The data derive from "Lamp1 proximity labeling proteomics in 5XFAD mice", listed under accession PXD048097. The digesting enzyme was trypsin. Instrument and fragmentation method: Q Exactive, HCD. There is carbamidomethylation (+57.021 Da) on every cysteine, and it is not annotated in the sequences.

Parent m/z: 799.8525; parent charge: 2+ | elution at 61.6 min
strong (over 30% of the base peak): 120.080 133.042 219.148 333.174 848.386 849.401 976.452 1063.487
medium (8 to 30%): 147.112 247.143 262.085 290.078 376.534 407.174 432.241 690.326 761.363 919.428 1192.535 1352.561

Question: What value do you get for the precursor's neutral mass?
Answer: Computed: 1597.690 Da. Method: (m/z − 1.00728) × 2.

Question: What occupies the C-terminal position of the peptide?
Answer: That is lysine (K).

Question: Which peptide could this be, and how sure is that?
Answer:
1. VFCESGASAEEVADK | 0.99

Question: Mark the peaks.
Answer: imm F at 120.080, imm C(cam) at 133.042, y1 at 147.112, a2 at 219.148, b2 at 247.143, internal CE-CO at 262.085, internal CE at 290.078, y3 at 333.174, b3 at 407.174, y4 at 432.241, y6 at 690.326, y7 at 761.363, y8 at 848.386, y9 at 919.428, y10 at 976.452, y11 at 1063.487, y12 at 1192.535, y13 at 1352.561

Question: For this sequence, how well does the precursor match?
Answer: m/z calculated: 799.8538. Resulting error: -1.6 ppm.

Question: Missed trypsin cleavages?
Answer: The peptide contains none.